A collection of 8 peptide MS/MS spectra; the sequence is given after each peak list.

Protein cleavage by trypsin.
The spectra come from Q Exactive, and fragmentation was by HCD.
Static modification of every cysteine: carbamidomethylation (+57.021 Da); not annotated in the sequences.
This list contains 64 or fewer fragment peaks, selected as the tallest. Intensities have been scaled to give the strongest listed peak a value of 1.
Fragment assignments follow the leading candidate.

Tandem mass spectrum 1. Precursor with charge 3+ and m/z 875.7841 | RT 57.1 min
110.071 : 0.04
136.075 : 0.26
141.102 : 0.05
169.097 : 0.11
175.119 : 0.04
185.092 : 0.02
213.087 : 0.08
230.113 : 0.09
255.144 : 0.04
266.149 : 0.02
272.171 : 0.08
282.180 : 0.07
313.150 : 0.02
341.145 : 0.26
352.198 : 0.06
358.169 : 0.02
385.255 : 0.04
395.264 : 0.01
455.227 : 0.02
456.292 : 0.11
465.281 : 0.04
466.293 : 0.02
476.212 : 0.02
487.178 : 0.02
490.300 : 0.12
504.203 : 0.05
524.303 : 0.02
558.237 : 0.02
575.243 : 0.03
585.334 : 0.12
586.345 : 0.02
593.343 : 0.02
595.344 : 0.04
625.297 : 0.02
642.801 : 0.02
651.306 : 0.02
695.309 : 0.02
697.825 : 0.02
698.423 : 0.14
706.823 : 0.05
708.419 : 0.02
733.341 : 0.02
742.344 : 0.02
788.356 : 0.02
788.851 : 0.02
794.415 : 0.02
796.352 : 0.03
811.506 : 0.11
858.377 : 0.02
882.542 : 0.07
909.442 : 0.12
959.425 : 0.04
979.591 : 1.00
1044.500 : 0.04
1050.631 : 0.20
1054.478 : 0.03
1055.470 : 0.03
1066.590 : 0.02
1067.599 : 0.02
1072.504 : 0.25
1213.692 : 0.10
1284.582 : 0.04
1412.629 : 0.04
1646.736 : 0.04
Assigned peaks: 175.119 (y1 +R), 272.171 (y2 +P), 385.255 (y3 +L), 456.292 (y4 +A), 585.334 (y5 +E), 698.423 (y6 +L), 811.506 (y7 +L), 882.542 (y8 +A), 979.591 (y9 +P), 490.300 (y9++), 1050.631 (y10 +A), 1213.692 (y11 +Y), 352.198 (b3 +ITH), 465.281 (b4 +L), 593.343 (b6 +GA), 794.415 (b8 +NS), 909.442 (b9 +D), 455.227 (b9++), 1072.504 (b10 +Y), 1284.582 (b12 +PD), 642.801 (b12++), 1412.629 (b13 +Q), 706.823 (b13++), 788.356 (b14++ +Y), 1646.736 (b15 +A), 255.144 (y2-NH3), 1055.470 (b10-NH3), 697.825 (b13-H2O++), 141.102 (int(AP-CO)), 169.097 (int(AP)), 185.092 (int(PD-CO)), 213.087 (int(PD)), 282.180 (int(PAL)), 341.145 (int(PDQ)), 395.264 (int(PALL)), 575.243 (int(PDQYA)), 595.344 (int(PALLEA)), 110.071 (immonium H), 136.075 (immonium Y), 788.851 (b14++ M+1)
Interpretation: ITHLGANSDYPDQYAPALLEALPR, high

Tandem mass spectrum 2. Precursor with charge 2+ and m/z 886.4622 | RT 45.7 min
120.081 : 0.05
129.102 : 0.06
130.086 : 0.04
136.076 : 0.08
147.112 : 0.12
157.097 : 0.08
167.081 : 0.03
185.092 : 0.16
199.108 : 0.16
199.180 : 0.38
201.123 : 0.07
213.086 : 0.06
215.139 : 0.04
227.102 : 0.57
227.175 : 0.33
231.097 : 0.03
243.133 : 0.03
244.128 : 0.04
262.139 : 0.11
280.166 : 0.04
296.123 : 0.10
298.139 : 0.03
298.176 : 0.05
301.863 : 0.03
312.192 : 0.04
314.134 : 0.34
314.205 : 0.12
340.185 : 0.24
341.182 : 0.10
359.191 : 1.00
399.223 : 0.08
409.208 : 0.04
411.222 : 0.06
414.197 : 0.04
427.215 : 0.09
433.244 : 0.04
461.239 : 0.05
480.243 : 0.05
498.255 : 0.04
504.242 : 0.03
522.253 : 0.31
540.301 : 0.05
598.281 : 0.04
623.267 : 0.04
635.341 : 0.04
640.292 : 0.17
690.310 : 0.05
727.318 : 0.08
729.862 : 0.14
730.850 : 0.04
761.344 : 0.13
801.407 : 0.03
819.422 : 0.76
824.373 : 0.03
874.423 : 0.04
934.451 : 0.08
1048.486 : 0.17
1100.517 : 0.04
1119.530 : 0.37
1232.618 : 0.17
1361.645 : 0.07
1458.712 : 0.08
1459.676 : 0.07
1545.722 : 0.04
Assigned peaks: 147.112 (y1 +K), 262.139 (y2 +D), 359.191 (y3 +P), 522.253 (y4 +Y), 635.341 (y5 +L), 819.422 (y7 +PS), 934.451 (y8 +D), 1048.486 (y9 +N), 1119.530 (y10 +A), 1232.618 (y11 +I), 1361.645 (y12 +E), 1458.712 (y13 +P), 729.862 (y13++), 1545.722 (y14 +S), 227.175 (b2 +LL), 314.205 (b3 +S), 540.301 (b5 +PE), 129.102 (y1-H2O), 130.086 (y1-NH3), 244.128 (y2-H2O), 341.182 (y3-H2O), 504.242 (y4-H2O), 801.407 (y7-H2O), 199.180 (a2), 157.097 (int(SP-CO)), 167.081 (int(SP-H2O)), 185.092 (int(SP)), 199.108 (int(PE-CO)), 201.123 (int(LS)), 213.086 (int(DP)), 215.139 (int(EI-CO)), 227.102 (int(PE)), 243.133 (int(EI)), 280.166 (int(LSP-H2O)), 296.123 (int(SPE-H2O)), 298.176 (int(LSP)), 314.134 (int(SPE)), 340.185 (int(PEI)), 411.222 (int(PEIA)), 414.197 (int(IAND)), 427.215 (int(LSPE)), 461.239 (int(PSLY)), 640.292 (int(PEIAND)), 136.076 (immonium Y)
Interpretation: LLSPEIANDPSLYPDK, high

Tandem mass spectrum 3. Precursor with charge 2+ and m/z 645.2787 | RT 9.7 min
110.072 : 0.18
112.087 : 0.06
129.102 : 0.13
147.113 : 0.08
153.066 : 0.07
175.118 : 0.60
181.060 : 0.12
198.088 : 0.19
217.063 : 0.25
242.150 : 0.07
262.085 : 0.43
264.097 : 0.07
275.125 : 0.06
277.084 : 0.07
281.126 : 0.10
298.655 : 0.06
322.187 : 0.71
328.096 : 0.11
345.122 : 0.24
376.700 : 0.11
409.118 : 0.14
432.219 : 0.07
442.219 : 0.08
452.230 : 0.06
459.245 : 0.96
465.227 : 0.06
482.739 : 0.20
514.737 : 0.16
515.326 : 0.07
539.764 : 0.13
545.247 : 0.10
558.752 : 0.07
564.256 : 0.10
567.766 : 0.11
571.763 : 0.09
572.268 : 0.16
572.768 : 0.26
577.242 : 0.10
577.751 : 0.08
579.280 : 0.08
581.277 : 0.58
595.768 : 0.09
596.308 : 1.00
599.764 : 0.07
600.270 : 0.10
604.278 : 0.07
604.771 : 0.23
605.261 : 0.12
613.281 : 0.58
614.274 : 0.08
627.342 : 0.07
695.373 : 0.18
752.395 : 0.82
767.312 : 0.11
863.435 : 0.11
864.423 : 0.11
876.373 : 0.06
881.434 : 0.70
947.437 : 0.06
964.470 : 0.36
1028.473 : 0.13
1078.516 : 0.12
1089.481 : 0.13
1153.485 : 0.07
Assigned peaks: 175.118 (y1 +R), 322.187 (y2 +F), 459.245 (y3 +H), 596.308 (y4 +H), 695.373 (y5 +V), 752.395 (y6 +G), 376.700 (y6++), 881.434 (y7 +E), 1028.473 (y8 +M(ox)), 514.737 (y8++), 571.763 (y9++ +N), 262.085 (b2 +M(ox)N), 409.118 (b3 +M(ox)), 442.219 (y3-NH3), 579.280 (y4-NH3), 863.435 (y7-H2O), 432.219 (y7-H2O++), 964.470 (y8-CH4SO), 482.739 (y8-CH4SO++), 1078.516 (y9-CH4SO), 539.764 (y9-CH4SO++), 198.088 (b2-CH4SO), 345.122 (b3-CH4SO), 767.312 (b7-CH4SO), 613.281 (precursor-CH4SO++), 275.125 (int(HH)), 277.084 (int(M(ox)E)), 110.072 (immonium H), 112.087 (immonium R-NH3)
Interpretation: M(ox)NM(ox)EGVHHFR, high

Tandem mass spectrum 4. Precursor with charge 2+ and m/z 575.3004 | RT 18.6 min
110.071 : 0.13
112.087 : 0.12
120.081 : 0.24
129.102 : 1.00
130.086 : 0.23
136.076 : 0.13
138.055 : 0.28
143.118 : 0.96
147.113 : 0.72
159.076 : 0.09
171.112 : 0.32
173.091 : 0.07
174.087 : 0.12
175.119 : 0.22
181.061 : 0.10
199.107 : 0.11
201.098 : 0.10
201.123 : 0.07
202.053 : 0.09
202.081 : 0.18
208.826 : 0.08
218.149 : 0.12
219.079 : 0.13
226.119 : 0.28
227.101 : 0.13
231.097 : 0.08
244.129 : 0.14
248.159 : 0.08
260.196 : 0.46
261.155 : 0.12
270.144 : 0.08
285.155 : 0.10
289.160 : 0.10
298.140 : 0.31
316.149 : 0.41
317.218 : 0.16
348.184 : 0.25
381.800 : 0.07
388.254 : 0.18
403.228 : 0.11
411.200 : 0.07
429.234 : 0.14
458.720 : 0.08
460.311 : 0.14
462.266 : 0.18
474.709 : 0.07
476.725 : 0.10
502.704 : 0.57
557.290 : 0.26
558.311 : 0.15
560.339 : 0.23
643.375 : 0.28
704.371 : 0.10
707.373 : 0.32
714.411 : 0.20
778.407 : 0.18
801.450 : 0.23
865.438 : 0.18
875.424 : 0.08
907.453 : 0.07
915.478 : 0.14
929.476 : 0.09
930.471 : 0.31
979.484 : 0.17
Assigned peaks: 147.113 (y1 +K), 260.196 (y2 +I), 317.218 (y3 +G), 388.254 (y4 +A), 560.339 (y6 +TA), 707.373 (y7 +M(ox)), 778.407 (y8 +A), 865.438 (y9 +S), 979.484 (y10 +N), 171.112 (b2 +GL), 285.155 (b3 +N), 129.102 (y1-H2O), 130.086 (y1-NH3), 643.375 (y7-CH4SO), 714.411 (y8-CH4SO), 143.118 (a2), 226.119 (int(TAA-H2O)), 244.129 (int(TAA))
Interpretation: GLNSAM(ox)TAAGIK, high

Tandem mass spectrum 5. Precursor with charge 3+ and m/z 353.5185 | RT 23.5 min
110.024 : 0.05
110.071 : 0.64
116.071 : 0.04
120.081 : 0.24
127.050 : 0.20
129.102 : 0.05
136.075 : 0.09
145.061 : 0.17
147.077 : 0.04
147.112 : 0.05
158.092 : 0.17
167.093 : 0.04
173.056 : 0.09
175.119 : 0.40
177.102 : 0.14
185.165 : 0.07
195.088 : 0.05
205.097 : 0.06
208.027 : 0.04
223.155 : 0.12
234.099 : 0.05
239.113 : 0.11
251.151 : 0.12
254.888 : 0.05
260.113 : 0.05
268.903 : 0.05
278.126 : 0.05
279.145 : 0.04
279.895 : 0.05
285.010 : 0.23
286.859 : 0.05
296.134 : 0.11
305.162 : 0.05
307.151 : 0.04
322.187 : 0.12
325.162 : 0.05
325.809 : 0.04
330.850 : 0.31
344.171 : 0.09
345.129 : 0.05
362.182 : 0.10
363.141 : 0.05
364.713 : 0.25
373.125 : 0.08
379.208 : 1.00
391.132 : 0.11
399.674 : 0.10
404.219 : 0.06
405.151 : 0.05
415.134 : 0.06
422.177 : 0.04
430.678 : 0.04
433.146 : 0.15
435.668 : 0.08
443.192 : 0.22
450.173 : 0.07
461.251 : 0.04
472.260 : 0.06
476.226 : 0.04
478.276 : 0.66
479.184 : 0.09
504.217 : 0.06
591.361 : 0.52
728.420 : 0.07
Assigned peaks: 175.119 (y1 +R), 322.187 (y2 +F), 379.208 (y3 +G), 478.276 (y4 +V), 591.361 (y5 +L), 728.420 (y6 +H), 364.713 (y6++), 472.260 (y9++ +GGT), 173.056 (b2 +DG), 158.092 (y1-NH3), 305.162 (y2-NH3), 362.182 (y3-NH3), 461.251 (y4-NH3), 450.173 (b5-H2O), 145.061 (a2), 177.102 (int(GF-CO)), 205.097 (int(GF)), 223.155 (int(HL-CO)), 239.113 (int(TH)), 251.151 (int(HL)), 278.126 (int(GTH-H2O)), 296.134 (int(GTH)), 110.071 (immonium H), 120.081 (immonium F)
Interpretation: DGGTHLVGFR, high

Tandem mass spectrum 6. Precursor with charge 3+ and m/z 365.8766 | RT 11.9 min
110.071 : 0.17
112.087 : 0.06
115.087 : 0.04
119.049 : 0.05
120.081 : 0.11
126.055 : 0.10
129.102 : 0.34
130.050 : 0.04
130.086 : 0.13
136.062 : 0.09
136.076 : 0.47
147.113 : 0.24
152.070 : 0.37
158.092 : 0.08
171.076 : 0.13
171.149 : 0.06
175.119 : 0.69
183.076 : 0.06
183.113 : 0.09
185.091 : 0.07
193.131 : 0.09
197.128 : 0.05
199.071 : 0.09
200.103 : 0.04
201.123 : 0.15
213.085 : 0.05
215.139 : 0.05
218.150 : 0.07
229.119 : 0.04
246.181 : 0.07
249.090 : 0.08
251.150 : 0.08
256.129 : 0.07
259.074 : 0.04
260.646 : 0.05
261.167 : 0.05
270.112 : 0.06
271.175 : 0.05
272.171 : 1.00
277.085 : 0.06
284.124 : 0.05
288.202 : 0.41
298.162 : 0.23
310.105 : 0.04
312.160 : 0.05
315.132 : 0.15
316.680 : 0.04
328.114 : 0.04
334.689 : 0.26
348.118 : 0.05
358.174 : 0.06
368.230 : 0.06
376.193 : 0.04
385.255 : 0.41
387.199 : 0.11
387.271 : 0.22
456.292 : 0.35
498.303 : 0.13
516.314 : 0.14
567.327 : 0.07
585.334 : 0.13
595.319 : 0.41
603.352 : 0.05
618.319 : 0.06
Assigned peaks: 147.113 (y1 +K), 246.181 (y2 +V), 251.150 (b2 +LH), 376.193 (b7++), 129.102 (y1-H2O), 130.086 (y1-NH3), 110.071 (immonium H)
Interpretation: LHSGEQVVVK, fairly high

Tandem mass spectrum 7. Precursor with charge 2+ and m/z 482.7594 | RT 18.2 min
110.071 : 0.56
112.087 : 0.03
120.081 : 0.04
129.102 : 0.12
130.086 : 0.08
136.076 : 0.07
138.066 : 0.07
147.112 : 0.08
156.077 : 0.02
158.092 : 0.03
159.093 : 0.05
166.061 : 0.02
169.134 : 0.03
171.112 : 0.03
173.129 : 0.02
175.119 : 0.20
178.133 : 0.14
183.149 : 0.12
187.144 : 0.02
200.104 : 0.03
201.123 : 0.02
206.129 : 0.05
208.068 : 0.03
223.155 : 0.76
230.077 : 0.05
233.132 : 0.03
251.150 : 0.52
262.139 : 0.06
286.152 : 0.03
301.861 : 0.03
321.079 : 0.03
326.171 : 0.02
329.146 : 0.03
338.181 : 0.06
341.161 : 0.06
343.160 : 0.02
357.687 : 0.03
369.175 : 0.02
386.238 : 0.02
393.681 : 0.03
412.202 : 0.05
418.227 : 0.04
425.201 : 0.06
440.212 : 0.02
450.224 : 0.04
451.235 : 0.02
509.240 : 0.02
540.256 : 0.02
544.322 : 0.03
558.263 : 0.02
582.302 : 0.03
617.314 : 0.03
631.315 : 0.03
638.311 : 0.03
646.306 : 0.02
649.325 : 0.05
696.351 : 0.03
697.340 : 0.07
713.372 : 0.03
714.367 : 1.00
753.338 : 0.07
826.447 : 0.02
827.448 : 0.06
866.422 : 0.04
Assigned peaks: 175.119 (y1 +R), 617.314 (y5), 714.367 (y6 +P), 357.687 (y6++), 827.448 (y7 +L), 251.150 (b2 +HL), 158.092 (y1-NH3), 286.152 (y2-NH3), 697.340 (y6-NH3), 223.155 (a2), 200.104 (int(AQ)), 341.161 (int(PGW)), 540.256 (int(PGWAQ)), 110.071 (immonium H), 112.087 (immonium R-NH3), 159.093 (immonium W)
Interpretation: HLPGWAQR, fairly high

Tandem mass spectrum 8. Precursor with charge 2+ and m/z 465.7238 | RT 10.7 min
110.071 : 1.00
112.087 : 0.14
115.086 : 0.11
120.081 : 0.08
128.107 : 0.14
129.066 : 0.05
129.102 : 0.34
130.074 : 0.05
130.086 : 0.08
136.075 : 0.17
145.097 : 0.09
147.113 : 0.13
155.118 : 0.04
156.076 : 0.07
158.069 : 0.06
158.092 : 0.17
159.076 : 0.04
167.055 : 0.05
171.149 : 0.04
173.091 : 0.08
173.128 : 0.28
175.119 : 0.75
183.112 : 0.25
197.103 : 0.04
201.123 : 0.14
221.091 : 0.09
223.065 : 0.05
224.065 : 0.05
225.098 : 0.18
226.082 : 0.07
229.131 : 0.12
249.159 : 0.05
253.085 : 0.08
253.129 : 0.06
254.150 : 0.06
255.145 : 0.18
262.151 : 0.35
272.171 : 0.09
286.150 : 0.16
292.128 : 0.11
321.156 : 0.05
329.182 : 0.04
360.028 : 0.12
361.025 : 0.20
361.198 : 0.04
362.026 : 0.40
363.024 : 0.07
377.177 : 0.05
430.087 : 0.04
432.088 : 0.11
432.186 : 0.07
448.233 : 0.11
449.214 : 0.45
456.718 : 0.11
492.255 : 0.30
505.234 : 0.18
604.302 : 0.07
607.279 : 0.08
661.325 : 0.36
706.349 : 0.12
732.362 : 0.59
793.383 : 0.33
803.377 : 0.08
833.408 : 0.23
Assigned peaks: 175.119 (y1 +R), 272.171 (y2 +P), 492.255 (y4 +GY), 607.279 (y5 +D), 706.349 (y6 +V), 793.383 (y7 +S), 225.098 (b2 +HS), 158.092 (y1-NH3), 255.145 (y2-NH3), 197.103 (a2), 456.718 (precursor-H2O++), 110.071 (immonium H), 112.087 (immonium R-NH3), 136.075 (immonium Y)
Interpretation: HSVDGYPR, high